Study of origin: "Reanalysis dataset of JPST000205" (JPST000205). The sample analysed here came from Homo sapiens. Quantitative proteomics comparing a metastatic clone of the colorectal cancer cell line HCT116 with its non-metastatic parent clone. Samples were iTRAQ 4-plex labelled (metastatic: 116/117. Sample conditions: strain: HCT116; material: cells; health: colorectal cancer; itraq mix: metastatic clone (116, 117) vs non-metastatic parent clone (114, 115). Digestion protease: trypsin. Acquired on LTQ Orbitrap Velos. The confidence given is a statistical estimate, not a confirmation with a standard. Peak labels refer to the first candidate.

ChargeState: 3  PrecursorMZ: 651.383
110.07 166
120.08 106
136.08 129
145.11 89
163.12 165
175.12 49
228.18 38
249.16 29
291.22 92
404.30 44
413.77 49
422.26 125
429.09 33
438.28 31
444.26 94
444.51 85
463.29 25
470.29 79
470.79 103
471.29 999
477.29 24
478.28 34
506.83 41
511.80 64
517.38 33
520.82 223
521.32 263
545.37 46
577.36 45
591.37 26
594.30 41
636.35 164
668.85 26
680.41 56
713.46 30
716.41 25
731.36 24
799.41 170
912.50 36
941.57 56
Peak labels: 291.22 y(1) +K(+144.10) | 422.26 y(2) +M | 521.32 y(3) +V | 636.35 y(4) +D | 799.41 y(5) +Y | 912.50 y(6) +L | 545.37 b(2) +(+144.10)-K(+144.10)Q | 713.46 b(4) +PA | 413.77 b(5)(2+) +L | 941.57 b(6) +D | 471.29 b(6)(2+) | 520.82 b(7)(2+) +V | 577.36 b(8)(2+) +L | 716.41 b(10)(2+) +YD | 136.08 imm(Y) | 145.11 whole tag
Candidates:
#1 (+144.10)-K(+144.10)QPALDVLYDVMK(+144.10), near certain
Mods: an iTRAQ 4-plex tag on the N-terminus, an iTRAQ 4-plex tag on K1 and an iTRAQ 4-plex tag on K13
Calculated monoisotopic mass: 1951.1178 Da
Matched intensity: 64%
Bond coverage: 10 of 12
Protein's organism: Homo sapiens
Observed mass: 1951.127 Da
Order not fixed by the main ion series: K1-Q2, P3-A4